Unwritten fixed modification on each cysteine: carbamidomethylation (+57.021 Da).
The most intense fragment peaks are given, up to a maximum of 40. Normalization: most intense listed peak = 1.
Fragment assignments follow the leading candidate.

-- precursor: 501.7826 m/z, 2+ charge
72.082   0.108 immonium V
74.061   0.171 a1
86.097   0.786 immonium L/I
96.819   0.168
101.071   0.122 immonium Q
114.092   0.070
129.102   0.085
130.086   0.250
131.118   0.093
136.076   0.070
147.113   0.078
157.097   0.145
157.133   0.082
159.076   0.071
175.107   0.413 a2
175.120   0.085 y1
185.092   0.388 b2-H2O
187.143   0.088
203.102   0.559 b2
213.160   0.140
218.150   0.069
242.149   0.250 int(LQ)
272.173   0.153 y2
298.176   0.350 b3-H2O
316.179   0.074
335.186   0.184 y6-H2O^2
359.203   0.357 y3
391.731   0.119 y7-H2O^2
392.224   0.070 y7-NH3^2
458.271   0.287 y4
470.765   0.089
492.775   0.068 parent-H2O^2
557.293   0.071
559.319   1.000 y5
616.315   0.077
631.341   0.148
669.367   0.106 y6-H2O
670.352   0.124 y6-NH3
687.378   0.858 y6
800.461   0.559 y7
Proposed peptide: TTLQTVSPR, probability 0.99
Chemical formula: C42H75N13O15
Precursor error: +0.1 ppm
Explained intensity: 79%
Measured neutral mass: 1001.551 Da
Order not fixed by the main ion series: none

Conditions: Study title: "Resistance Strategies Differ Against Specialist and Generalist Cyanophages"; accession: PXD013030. Digestion enzyme: trypsin. The instrument was Q Exactive, and the fragmentation method was HCD.